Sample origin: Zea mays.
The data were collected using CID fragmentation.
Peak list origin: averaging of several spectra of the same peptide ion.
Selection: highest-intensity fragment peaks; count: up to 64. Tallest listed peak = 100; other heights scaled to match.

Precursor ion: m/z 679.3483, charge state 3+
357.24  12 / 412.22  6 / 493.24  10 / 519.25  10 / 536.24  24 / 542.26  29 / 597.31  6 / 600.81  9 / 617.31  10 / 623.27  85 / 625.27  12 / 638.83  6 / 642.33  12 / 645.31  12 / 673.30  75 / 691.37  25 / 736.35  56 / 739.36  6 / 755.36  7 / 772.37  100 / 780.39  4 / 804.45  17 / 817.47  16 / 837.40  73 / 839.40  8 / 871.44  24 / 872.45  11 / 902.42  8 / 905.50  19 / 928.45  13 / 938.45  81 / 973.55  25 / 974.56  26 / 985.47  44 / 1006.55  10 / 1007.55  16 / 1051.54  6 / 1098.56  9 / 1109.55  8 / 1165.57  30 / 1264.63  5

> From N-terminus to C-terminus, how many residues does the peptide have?
The peptide is 19 residues long.

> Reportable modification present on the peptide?
Negative.

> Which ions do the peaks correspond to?
536.24 -> y4 | 623.27 -> y5 +S | 736.35 -> y6 +L | 837.40 -> y7 +T | 938.45 -> y8 +T | 1051.54 -> y9 +L | 1165.57 -> y11 +GG | 1264.63 -> y12 +V | 542.26 -> b5 | 673.30 -> b6 +M | 772.37 -> b7 +V | 871.44 -> b8 +V | 928.45 -> b9 +G | 985.47 -> b10 +G | 493.24 -> b10(2+) | 1098.56 -> b11 +L | 739.36 -> y14-NH3(2+) | 645.31 -> a6 | 872.45 -> b8 M+1

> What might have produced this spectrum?
1. HTVFGMVVGGLTTLSTMER (near certain)

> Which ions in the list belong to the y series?
y4, y5, y6, y7, y8, y9, y11 and y12.